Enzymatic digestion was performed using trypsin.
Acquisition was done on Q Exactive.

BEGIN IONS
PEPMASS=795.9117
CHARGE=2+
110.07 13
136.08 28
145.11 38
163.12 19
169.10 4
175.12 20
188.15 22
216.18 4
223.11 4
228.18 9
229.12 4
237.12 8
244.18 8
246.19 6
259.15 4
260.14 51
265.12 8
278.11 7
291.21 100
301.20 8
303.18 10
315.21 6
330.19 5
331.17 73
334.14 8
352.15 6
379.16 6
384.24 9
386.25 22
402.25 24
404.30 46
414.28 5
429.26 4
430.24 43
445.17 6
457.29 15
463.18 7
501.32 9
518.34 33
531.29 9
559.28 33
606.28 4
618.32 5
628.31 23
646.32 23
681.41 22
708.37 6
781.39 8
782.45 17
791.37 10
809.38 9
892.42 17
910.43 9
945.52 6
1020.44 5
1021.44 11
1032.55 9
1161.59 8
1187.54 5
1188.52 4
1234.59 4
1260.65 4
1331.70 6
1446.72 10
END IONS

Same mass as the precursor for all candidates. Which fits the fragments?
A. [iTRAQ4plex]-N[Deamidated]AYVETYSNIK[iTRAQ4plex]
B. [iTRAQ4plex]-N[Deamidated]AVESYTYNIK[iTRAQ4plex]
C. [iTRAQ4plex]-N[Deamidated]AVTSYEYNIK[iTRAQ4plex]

B ([iTRAQ4plex]-N[Deamidated]AVESYTYNIK[iTRAQ4plex]). b and y ions matched in the spectrum: 8 for A, 18 for B and 15 for C.

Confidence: 99%
Peaks accounted for: immonium Y 136.08, cleaved tag 145.11, internal-VE 229.12, internal-YT-CO 237.12, b_1 260.14, internal-YT 265.12, internal-YN 278.11, y_1 291.21, a_2 303.18, b_2 331.17, internal-SYT-H2O 334.14, internal-SYT 352.15, internal-TYN 379.16, a_3 402.25, y_2 404.30, b_3 430.24, y_3-NH3 501.32, y_3 518.34, a_4 531.29, b_4 559.28, a_5 618.32, b_5-H2O 628.31, b_5 646.32, y_4 681.41, a_6 781.39, y_5 782.45, b_6-H2O 791.37, b_6 809.38, b_7-H2O 892.42, b_7 910.43, y_6 945.52, y_7 1032.55, y_8 1161.59, b_9 1187.54, y_9 1260.65, y_10 1331.70